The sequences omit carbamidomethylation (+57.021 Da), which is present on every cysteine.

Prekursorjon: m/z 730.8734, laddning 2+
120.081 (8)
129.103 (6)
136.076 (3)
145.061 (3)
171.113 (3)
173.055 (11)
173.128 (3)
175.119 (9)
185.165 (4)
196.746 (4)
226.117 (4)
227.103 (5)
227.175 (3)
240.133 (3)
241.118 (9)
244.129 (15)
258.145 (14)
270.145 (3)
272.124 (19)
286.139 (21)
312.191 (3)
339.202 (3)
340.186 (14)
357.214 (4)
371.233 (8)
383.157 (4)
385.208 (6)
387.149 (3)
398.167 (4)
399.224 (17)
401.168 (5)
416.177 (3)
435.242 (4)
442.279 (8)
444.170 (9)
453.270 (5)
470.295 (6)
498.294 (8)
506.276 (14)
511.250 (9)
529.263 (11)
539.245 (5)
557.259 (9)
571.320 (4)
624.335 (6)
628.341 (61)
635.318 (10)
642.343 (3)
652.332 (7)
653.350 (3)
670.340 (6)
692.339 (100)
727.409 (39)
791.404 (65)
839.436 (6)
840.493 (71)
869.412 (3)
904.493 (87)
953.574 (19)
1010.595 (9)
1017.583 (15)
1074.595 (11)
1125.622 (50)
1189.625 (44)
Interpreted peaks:
a2	145.061
int(GI)	171.113
b2	173.055
y1	175.119
int(IL)	227.175
a3	244.129
b3	272.124
int(N[Deamidated]GI)	286.139
int(VN[Deamidated]GI)	385.208
b4	387.149
int(N[Deamidated]GIL)	399.224
a5	416.177
y3	435.242
y4-CH4SO	442.279
b5	444.170
y4	506.276
a6	529.263
b6-H2O	539.245
b6	557.259
y5-CH4SO	571.320
y6-CH4SO	628.341
y5	635.318
a7	642.343
b7-H2O	652.332
b7	670.340
y6	692.339
y7-CH4SO	727.409
y7	791.404
y8-CH4SO	840.493
y8	904.493
y9-CH4SO	953.574
y10-CH4SO	1010.595
y9	1017.583
y10	1074.595
y11-CH4SO	1125.622
y11	1189.625
Sequence: DGVN[Deamidated]GILVGEAIM[Oxidation]R
Probability correct: 99%
Mods: deamidation on N4 and oxidation on M13; Chemical formula: C61H105N17O22S; Monoisotopic mass: 1459.7341 Da; Precursor error: -1.3 ppm; Protein: Uncharacterized protein (SMACR_02229, A0A8S8ZSZ6); Residues: 173-186; Taxon: Sordaria macrospora; Residues whose order the peaks leave open: D1-G2, I12-M13

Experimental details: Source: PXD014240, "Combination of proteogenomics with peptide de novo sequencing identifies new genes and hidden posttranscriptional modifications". Source organism: Sordaria macrospora. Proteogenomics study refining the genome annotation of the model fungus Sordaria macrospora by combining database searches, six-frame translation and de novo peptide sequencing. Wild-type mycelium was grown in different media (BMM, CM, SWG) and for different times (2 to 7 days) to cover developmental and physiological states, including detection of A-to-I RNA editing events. Conditions of this sample: strain: R19027 (wild type); genotype: wild type; genome: PRJNA391581; material: mycelium; time: 7 days; medium: BMM liquid medium; method: trypsin digestion, pH 8. Digested with trypsin.